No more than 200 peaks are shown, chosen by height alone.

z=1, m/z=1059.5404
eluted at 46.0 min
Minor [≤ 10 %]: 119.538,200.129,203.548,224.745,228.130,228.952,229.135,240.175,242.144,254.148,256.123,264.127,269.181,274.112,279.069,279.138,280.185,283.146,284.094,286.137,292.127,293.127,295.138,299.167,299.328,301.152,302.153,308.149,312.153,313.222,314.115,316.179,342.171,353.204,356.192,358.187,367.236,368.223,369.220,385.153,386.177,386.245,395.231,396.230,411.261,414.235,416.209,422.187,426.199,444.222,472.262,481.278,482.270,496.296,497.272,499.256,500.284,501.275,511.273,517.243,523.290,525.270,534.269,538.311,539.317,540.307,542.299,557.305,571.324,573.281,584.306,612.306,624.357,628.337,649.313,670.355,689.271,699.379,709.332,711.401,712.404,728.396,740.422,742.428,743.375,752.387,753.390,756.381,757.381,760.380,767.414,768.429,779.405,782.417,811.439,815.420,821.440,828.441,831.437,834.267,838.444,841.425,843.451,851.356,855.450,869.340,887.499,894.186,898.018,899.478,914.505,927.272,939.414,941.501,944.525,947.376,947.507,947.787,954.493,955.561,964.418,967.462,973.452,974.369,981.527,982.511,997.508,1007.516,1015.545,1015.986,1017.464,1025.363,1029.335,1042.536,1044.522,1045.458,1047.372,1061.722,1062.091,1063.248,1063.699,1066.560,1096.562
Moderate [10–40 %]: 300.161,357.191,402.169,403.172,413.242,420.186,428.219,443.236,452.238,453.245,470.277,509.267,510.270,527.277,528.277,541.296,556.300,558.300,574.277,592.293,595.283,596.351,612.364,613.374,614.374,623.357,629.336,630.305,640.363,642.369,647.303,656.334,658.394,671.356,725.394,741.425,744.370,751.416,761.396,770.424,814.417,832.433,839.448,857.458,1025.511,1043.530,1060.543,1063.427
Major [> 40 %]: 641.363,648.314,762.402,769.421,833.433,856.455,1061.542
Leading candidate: EVALGGLQSW 99%
Mods: none
Precursor mass error: -6.2 ppm
Matched intensity: 20%
Protein match: E3 ubiquitin-protein ligase TRIM35 (TRIM35, Q9UPQ4)
Residues: 359-368
Organism: Homo sapiens
Measured neutral mass: 1058.533 Da
Order taken from the database: E1-V2
Matched peaks:
292.127 y2
293.127 y2 iso1
300.161 b3
402.169 y3-H2O
413.242 b4
420.186 y3
452.238 b5-H2O
470.277 b5
509.267 b6-H2O
510.270 b6-H2O iso1
511.273 b6-H2O iso2
527.277 b6
528.277 b6 iso1
573.281 y5-NH3
612.364 a7
630.305 y6-NH3
640.363 b7
647.303 y6
740.422 a8
743.375 y7-NH3
751.416 b8-NH3
760.380 y7
768.429 b8
814.417 y8-NH3
815.420 y8-NH3 iso1
831.437 y8
838.444 b9-NH3
855.450 b9
1042.536 p-NH3

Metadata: The sample derives from Homo sapiens. The sample: material: pleural effusion cells; clinical group: epithelioid malignant pleural mesothelioma; extract: HLA class I peptides (W6/32 immunoprecipitation). Data were acquired on peptides that had not been treated with a protease. The peptides were measured on Bruker Daltonics timsTOF series.